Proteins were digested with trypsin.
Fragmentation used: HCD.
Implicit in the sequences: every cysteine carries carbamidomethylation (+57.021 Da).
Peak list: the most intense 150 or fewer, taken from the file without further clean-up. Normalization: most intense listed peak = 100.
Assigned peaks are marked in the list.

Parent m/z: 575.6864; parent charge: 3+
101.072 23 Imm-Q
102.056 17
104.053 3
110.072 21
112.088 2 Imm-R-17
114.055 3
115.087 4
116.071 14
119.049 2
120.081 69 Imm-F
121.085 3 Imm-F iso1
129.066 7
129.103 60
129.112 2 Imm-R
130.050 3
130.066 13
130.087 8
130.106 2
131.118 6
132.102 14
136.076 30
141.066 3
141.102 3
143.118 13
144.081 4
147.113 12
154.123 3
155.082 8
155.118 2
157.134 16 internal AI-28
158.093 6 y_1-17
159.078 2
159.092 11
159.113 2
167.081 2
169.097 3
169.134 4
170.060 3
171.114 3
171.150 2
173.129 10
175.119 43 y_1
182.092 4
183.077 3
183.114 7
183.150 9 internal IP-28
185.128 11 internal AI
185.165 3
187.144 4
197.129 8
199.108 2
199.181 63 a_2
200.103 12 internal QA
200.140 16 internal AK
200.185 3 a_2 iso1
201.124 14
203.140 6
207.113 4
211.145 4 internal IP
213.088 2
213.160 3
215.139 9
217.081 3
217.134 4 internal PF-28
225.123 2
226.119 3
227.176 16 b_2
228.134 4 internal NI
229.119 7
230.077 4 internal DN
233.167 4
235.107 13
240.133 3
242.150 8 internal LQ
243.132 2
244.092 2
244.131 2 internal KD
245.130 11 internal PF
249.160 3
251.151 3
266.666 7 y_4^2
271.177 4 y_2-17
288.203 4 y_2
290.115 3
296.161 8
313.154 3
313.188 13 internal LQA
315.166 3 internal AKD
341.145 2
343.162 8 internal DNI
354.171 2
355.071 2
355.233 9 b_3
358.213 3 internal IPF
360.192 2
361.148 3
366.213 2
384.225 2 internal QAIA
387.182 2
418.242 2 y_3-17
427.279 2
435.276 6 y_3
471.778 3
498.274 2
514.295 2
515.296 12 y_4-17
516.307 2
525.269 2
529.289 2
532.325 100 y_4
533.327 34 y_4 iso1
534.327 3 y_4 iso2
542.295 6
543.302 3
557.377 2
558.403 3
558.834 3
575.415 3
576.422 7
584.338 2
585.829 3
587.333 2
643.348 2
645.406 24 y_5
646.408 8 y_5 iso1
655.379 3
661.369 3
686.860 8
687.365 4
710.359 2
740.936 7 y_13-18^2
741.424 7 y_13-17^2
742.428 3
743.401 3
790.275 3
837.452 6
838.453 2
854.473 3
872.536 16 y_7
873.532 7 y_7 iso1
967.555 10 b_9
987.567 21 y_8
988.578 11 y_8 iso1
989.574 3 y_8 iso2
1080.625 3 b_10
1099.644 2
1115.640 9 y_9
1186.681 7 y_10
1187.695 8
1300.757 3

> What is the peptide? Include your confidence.
LLQAIAKDNIIPFLR
How sure: 99%
Alternative assignments: none

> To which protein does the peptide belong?
Solute carrier family 12 member 6 (SLC12A6, Q9UHW9), residues 594 to 608; the same sequence is also encoded elsewhere (other genes: 1).